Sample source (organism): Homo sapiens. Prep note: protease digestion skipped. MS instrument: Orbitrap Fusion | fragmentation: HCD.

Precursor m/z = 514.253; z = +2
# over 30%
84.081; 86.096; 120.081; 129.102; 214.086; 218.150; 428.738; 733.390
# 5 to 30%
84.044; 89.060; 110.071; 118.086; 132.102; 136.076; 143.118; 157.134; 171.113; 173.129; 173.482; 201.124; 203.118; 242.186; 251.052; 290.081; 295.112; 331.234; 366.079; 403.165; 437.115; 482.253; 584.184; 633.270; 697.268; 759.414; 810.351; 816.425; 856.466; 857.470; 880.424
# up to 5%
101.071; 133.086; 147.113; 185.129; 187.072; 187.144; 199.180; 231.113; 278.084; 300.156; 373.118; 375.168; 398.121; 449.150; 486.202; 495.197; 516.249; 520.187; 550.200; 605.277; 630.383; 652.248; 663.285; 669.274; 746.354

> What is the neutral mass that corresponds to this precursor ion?
With 1.00728 as the proton mass, (m/z − 1.00728) × 2 = 1026.491 Da.

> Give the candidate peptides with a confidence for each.
FM[Oxidation]CDALIKA
How sure: 99%

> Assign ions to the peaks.
* 120.081 = immonium F
* 86.096 = immonium L/I
* 84.081 = immonium K-NH3
* 733.390 = y7
* 218.150 = y2
* 290.081 = internal-CDA
* 403.165 = internal-CDAL
* 201.124 = y2-NH3
* 482.253 = p-CH4SO++
* 810.351 = b7
* 295.112 = b2
* 697.268 = b6
* 880.424 = y8
* 633.270 = b6-CH4SO
* 437.115 = internal-M[Oxidation]CDA
* 816.425 = y8-CH4SO
* 584.184 = b5
* 366.079 = internal-M[Oxidation]CD
* 331.234 = y3
* 231.113 = b2-CH4SO
* 520.187 = b5-CH4SO
* 669.274 = a6
* 630.383 = y6
* 300.156 = internal-DAL
* 449.150 = b4-CH4SO
* 746.354 = b7-CH4SO
* 398.121 = b3

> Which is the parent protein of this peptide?
Importin-5 (IPO5, O00410), residues 748 to 756.

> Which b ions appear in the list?
b2, b3, b5, b6 and b7.

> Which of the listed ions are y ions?
y2, y3, y6, y7 and y8.

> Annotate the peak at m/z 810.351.
Ion: b7. m/z: 810.351. Corresponds to the first 7 residues (FMCDALI), charge 1+.